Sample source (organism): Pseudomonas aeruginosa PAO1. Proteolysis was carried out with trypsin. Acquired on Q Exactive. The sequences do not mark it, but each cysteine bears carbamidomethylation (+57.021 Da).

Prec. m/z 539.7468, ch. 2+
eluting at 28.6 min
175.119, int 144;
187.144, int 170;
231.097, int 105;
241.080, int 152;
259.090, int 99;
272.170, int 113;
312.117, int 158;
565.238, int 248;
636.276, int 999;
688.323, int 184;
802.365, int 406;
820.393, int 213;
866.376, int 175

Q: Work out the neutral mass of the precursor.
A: Using (m/z − 1.00728) × 2, the mass is 1077.479 Da.

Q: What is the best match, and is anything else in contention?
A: EEAIATCER
Match probability: 99%

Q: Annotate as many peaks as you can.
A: 175.119 -> y1+ | 231.097 -> a2+ | 241.080 -> b2-H2O+ | 259.090 -> b2+ | 312.117 -> b3-H2O+ | 565.238 -> y4+ | 636.276 -> y5+ | 820.393 -> y7+

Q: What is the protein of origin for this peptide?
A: Uncharacterized protein (PA2729, Q9I0B3), residues 13 to 21.

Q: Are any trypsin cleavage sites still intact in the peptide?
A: There are none.

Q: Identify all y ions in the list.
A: y1, y4, y5 and y7.